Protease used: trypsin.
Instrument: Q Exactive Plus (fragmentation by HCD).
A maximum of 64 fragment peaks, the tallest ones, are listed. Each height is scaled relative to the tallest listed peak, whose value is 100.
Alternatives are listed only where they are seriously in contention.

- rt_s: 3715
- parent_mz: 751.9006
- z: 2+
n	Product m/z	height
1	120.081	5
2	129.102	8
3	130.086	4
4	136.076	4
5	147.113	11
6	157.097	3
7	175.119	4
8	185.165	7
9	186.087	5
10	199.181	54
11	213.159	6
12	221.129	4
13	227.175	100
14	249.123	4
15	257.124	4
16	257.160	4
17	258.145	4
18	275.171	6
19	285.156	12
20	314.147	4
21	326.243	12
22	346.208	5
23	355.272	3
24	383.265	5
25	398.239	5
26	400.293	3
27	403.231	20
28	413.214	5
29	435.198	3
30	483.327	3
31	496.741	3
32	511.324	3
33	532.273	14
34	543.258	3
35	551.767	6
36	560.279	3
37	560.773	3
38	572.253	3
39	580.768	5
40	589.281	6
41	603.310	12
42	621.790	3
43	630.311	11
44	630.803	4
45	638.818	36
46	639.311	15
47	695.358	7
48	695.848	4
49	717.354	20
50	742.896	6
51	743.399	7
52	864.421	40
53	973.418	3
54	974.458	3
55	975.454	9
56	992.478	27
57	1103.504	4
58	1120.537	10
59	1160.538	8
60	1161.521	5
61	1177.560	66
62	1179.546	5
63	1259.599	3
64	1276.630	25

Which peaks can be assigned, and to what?
F immonium 120.081; y_1-H2O 129.102; y_1-NH3 130.086; y_1 147.113; internal VG 157.097; internal LV-CO 185.165; internal GQ 186.087; a_2 199.181; internal LV 213.159; b_2 227.175; internal QQ 257.124; y_2-H2O 257.160; y_2-NH3 258.145; y_2 275.171; internal VGQ 285.156; internal GQQ 314.147; b_3 326.243; y_3 346.208; a_4 355.272; b_4 383.265; internal LVGQ 398.239; y_4 403.231; internal VGQQ 413.214; a_5 483.327; y_9^2+ 496.741; b_5 511.324; y_5 532.273; y_10-H2O^2+ 551.767; y_10^2+ 560.773; y_11-NH3^2+ 580.768; y_11^2+ 589.281; y_6 603.310; y_12-NH3^2+ 630.311; y_12^2+ 638.818; y_13^2+ 695.358; y_7 717.354; parent-H2O^2+ 742.896; parent-H2O^2+ isotope 743.399; y_8 864.421; y_9-NH3 975.454; y_9 992.478; y_10-NH3 1103.504; y_10 1120.537; y_11-NH3 1160.538; y_11 1177.560; y_12-NH3 1259.599; y_12 1276.630

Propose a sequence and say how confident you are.
LLVGQQFNAEGAQK
Confidence: 0.99

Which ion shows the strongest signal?
It is b_2 at m/z 227.175: the first 2 residues (LL), charge 1+.

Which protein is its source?
Uncharacterized protein (WBGene00276011, A0A2A6B9W6, Pristionchus pacificus), residues 65 to 78.

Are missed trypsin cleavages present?
The peptide contains none.